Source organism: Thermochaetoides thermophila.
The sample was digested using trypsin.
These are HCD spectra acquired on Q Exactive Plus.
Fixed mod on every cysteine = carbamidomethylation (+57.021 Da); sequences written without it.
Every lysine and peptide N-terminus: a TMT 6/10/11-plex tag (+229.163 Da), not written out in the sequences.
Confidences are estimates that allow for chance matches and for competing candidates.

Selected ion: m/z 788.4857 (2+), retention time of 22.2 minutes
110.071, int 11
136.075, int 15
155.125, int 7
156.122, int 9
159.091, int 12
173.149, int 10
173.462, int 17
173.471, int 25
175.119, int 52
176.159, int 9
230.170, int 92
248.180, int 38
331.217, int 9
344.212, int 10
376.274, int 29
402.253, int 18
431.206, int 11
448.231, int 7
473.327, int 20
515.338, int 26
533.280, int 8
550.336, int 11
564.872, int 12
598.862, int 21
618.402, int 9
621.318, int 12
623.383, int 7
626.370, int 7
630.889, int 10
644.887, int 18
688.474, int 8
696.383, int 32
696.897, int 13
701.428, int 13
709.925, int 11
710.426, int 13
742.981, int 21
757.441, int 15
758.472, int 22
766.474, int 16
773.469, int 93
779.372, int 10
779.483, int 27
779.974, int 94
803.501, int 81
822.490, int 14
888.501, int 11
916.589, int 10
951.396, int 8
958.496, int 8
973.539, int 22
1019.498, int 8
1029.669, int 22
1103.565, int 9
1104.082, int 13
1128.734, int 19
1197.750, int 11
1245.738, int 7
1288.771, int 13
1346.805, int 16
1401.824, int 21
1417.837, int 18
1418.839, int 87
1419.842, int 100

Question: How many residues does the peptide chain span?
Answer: 9 residues in total.

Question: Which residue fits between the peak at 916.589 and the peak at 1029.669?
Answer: Peak-to-peak difference 113.080; matches leucine or isoleucine (L/I), residue mass 113.084.

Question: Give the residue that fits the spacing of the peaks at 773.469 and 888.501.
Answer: Observed 115.032, residue mass 115.027, matched to aspartate (D).

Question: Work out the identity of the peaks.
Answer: y1 (175.12) | y3 (448.23) | y6 (773.47) | y7 (888.50) | y8++ (623.38) | b1 (331.22) | b2 (688.47) | b3 (803.50) | b4 (916.59) | b5 (1029.67) | b5++ (515.34) | b6 (1128.73) | b6++ (564.87) | b7 (1288.77) | b7++ (644.89) | b8++ (701.43) | y3-NH3 (431.21) | precursor-H2O++ (779.48) | precursor-NH3++ (779.97) | intact tag (230.17)

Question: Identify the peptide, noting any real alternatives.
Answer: TKDLLVCLR
Confidence: very high

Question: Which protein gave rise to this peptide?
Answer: hydroxymethylglutaryl-CoA lyase (CTHT_0015700, G0S221, Chaetomium thermophilum), residues 276 to 284.

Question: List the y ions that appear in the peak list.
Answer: y1, y3, y6, y7 and y8.